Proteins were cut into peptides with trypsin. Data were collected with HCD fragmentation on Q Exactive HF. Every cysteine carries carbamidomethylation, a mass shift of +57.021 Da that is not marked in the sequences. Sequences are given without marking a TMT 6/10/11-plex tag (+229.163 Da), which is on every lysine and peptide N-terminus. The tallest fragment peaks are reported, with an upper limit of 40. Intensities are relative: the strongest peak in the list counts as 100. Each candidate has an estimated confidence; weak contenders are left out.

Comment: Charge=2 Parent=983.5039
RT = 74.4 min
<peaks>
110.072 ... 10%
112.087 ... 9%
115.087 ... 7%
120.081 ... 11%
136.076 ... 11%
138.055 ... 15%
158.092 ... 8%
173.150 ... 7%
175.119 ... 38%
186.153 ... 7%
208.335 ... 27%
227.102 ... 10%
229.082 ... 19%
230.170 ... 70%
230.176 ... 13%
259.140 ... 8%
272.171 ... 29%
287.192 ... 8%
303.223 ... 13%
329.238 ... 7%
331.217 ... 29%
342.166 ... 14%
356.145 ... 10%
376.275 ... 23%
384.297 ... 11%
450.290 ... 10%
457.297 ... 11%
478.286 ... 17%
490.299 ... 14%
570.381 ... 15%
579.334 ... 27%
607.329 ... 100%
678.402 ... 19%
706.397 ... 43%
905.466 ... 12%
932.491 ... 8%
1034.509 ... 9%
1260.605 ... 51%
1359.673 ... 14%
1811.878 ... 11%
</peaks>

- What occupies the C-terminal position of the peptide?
  Arginine (R)

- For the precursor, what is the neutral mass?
  1964.993 Da; that is (m/z − 1.00728) times 2.

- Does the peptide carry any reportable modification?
  None to report.

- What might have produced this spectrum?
  TFEVPEENTAETITR
Confidence: 0.99
Other possibilities: -

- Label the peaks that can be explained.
  112.09	R-17 immonium
120.08	F immonium
158.09	y1-17
175.12	y1
227.10	int(PE)
230.17	tag ion
259.14	y2-17
303.22	a1
331.22	b1
356.15	int(PEE)
450.29	a2
478.29	b2
490.30	y4
579.33	a3
607.33	b3
678.40	a4
706.40	b4
905.47	y8
932.49	b6
1034.51	y9
1260.61	y11
1359.67	y12